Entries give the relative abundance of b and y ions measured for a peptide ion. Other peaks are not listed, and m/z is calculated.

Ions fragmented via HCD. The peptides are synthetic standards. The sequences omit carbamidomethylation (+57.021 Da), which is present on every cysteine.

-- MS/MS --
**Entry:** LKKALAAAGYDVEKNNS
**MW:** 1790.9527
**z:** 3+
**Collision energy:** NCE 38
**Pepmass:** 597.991
       M/Z  intensity assignment
  1330.737          3        b13
  1102.625         12        b11
  1096.491          3        y10
  1025.453          6         y9
   987.599          4        b10
   968.432         12         y8
   824.535         49         b9
   805.369         40         y7
   767.514         22         b8
   696.477         44         b7
   690.342         39         y6
   625.440         47         b6
   591.273         78         y5
   554.402         19         b5
   551.816         11     b11 2+
   462.231        100         y4
   441.318         39         b4
   412.771          7      b9 2+
   384.261         43      b8 2+
   348.742         12      b7 2+
   345.674          3      y6 2+
   334.136         24         y3
   313.223         32      b6 2+
   242.186         31         b2
   220.093         12         y2
   106.050         26         y1

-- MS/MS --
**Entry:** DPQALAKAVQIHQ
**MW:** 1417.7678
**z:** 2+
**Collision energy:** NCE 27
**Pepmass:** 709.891
       M/Z  intensity assignment
  1135.647         11        b11
  1078.637          8        y10
  1022.563          5        b10
  1007.600         12         y9
   894.504         24         b9
   823.478         14         y7
   695.383         14         y6
   652.378        100     y12 2+
   636.857         22     b12 2+
   624.346          5         y5
   603.851          8     y11 2+
   596.304         12         b6
   568.327          3     b11 2+
   539.822          5     y10 2+
   525.267         22         b5
   511.785          3     b10 2+
   412.183         23         b4
   397.219          5         y3
   341.146          8         b3
   284.135         28         y2
   213.087          1         b2
   147.076          7         y1

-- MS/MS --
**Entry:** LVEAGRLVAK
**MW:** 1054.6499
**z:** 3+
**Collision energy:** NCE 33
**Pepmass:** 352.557
       M/Z  intensity assignment
   843.505         44         y8
   714.462         87         y7
   643.425         38         y6
   626.362         46         b6
   471.790         13      y9 2+
   430.302          6         y4
   422.256         38      y8 2+
   357.735         30      y7 2+
   342.202          1         b3
   322.216          5      y6 2+
   317.218         11         y3
   313.685          3      b6 2+
   218.150         66         y2
   213.160         25         b2
   147.113        100         y1

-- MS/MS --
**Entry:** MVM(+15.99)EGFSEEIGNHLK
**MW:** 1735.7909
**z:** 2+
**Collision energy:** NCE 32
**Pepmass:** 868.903
       M/Z  intensity assignment
  1506.689         19        y13
  1359.654         69        y12
  1230.611         89        y11
  1173.590         48        y10
  1026.521        100         y9
   939.489         33         y8
   810.447         39         y7
   803.383         10     y14 2+
   753.848         54     y13 2+
   711.284          5         b6
   681.404         39         y6
   680.331         11     y12 2+
   615.809         11     y11 2+
   568.320         80         y5
   564.216         12         b5
   513.764          4      y9 2+
   511.299         13         y4
   507.194         15         b4
   397.256         34         y3
   378.152         67         b3
   260.197         22         y2
   231.116         57         b2
   147.113         15         y1

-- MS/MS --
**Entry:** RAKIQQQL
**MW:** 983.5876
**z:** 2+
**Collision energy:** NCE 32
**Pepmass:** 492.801
       M/Z  intensity assignment
   853.500          7         b7
   725.442         90         b6
   597.383        100         b5
   469.325         48         b4
   427.254         41      b7 2+
   388.219          5         y3
   363.224         57      b6 2+
   356.240         33         b3
   299.195         15      b5 2+
   260.160         21         y2
   228.146         22         b2
   132.102         13         y1

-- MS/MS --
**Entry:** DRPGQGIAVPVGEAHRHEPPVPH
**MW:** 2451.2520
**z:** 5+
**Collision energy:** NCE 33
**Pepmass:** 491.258
       M/Z  intensity assignment
   894.479          1         b9
   795.411         19         b8
   779.897         28     y14 2+
   731.371         14     y13 2+
   724.374         11         b7
   681.837         34     y12 2+
   653.326          2     y11 2+
   611.290         75         b6
   588.805          5     y10 2+
   554.268         12         b5
   553.286          7      y9 2+
   546.303         31         y5
   520.267        100     y14 3+
   496.270          3     b10 2+
   487.916          7     y13 3+
   484.757          2      y8 2+
   454.894          4     y12 3+
   449.251          3         y4
   447.743          2      b9 2+
   426.210         11         b4
   398.209         10      b8 2+
   362.690         12      b7 2+
   352.198          1         y3
   306.148         15      b6 2+
   277.638          7      b5 2+
   273.655          7      y5 2+
   272.135         12         b2
   253.130         86         y2
   156.077         30         y1

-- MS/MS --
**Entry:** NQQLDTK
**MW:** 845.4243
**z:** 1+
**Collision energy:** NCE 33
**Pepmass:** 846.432
       M/Z  intensity assignment
   732.389          8         y6
   700.326          6         b6
   604.330         29         y5
   599.278         24         b5
   484.251         26         b4
   476.271         49         y4
   371.167        100         b3
   363.187         32         y3
   248.160         38         y2
   243.109         67         b2
   147.113         10         y1

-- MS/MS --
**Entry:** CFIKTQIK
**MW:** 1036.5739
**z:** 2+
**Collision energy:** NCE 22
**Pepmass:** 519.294
       M/Z  intensity assignment
   891.476         49         b7
   877.551          6         y7
   778.392         32         b6
   730.482        100         y6
   617.398         61         y5
   489.303         32         y4
   446.241         10      b7 2+
   439.279         15      y7 2+
   421.190         36         b3
   389.699          7      b6 2+
   388.255          4         y3
   308.106         70         b2
   260.197         14         y2
   147.113         49         y1

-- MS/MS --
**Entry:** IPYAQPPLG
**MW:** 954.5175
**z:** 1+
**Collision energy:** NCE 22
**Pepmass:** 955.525
       M/Z  intensity assignment
   880.493          8         b8
   842.441          3         y8
   745.388          1         y7
   670.356          9         b6
   582.325          2         y6
   573.303         50         b5
   511.287          5         y5
   445.245          2         b4
   383.229        100         y4
   286.176          2         y3

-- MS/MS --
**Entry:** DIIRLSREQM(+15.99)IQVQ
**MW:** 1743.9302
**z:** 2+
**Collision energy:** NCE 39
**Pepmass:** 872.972
       M/Z  intensity assignment
  1111.622          4         b9
   983.563         12         b8
   815.459          5     y13 2+
   750.404          8     b12 2+
   698.420         10         b6
   611.388         10         b5
   556.315         25      b9 2+
   498.303         29         b4
   492.285         29      b8 2+
   427.764         13      b7 2+
   374.203          6         y3
   342.202         11         b3
   246.145         40         y2
   229.118         59         b2
   147.076        100         y1

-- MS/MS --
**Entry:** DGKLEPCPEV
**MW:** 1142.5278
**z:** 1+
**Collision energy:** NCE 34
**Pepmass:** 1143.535
       M/Z  intensity assignment
  1028.508          3         y9
  1026.456          3         b9
   971.487          1         y8
   800.361         16         b7
   730.308          3         y6
   640.330          4         b6
   601.265         51         y5
   543.277         29         b5
   504.212         17         y4
   414.235         15         b4
   344.182        100         y3
   301.151          9         b3
   247.129          2         y2

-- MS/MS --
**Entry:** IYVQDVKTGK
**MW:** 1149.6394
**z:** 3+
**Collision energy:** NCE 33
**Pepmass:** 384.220
       M/Z  intensity assignment
   874.499         17         y8
   775.431         71         y7
   647.372        100         y6
   532.345         57         y5
   437.753          8      y8 2+
   433.277         67         y4
   388.219         10      y7 2+
   305.182         90         y3
   277.155         18         b2
   266.676          6      y5 2+
   204.134         32         y2
   147.113         63         y1

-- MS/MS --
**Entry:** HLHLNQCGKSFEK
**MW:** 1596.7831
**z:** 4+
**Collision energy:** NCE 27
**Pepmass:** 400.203
       M/Z  intensity assignment
   983.461          5         y8
   960.447          8         b8
   903.425          5         b7
   855.403         24         y7
   743.395         11         b6
   695.372         22         y6
   661.825          6     b11 2+
   638.351          5         y5
   615.336         26         b5
   605.798         18     y10 2+
   588.291         15     b10 2+
   549.256         82      y9 2+
   544.775          7      b9 2+
   510.256         90         y4
   501.293         20         b4
   492.234         20      y8 2+
   487.582         29     y12 3+
   484.566         18     b12 3+
   480.727         32      b8 2+
   452.216         18      b7 2+
   449.887         17     y11 3+
   441.552         23     b11 3+
   428.205         16      y7 2+
   423.224         27         y3
   404.201         18     y10 3+
   392.529         11     b10 3+
   388.209        100         b3
   372.201         63      b6 2+
   363.519          8      b9 3+
   348.190         12      y6 2+
   319.679          5      y5 2+
   308.172         72      b5 2+
   276.155         26         y2
   251.150         81         b2
   194.608         39      b3 2+
   147.113         80         y1

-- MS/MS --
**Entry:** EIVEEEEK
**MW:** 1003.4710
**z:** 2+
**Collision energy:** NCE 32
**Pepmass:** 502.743
       M/Z  intensity assignment
   875.436          4         y7
   762.352        100         y6
   663.283         96         y5
   534.241         44         y4
   405.198         11         y3
   381.679         18      y6 2+
   276.155         24         y2
   243.134         27         b2
   147.113         27         y1